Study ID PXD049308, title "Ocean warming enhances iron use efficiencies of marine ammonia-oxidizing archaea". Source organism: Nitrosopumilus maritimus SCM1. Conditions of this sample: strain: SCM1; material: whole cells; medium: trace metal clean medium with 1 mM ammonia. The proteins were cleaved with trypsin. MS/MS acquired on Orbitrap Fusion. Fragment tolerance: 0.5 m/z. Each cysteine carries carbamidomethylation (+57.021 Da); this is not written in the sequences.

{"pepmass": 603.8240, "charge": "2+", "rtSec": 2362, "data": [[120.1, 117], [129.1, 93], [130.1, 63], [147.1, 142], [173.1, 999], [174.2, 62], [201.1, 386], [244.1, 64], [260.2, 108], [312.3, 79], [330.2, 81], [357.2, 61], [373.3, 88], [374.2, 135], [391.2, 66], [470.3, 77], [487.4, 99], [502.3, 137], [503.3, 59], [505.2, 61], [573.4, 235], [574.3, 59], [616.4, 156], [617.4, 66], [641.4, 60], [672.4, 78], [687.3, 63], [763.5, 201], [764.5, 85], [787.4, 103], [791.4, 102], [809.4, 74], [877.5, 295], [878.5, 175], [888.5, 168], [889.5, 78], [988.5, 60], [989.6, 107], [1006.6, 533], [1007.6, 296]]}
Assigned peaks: y1 +K at 147.1, y2 +L at 260.2, y3 +L at 373.3, y4 +N at 487.4, y5 +E at 616.4, y6 +F at 763.5, y7 +N at 877.5, y8 +E at 1006.6, b2 +SL at 201.1, b3 +E at 330.2, y1-H2O at 129.1, y4-NH3 at 470.3, y8-H2O at 988.5, y8-NH3 at 989.6, b3-H2O at 312.3, b5-H2O at 573.4, a2 at 173.1, immonium F at 120.1, y5 isotope at 617.4, y6 isotope at 764.5, y7 isotope at 878.5, y8 isotope at 1007.6
Candidates, best first:
- SLENFENLLK [near certain, 99%]
PTMs: none
Chemical formula: C54H87N13O18
Share of listed intensity explained: 75%
Cleavages seen: 8 of 9
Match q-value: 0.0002
Measured neutral mass: 1205.633 Da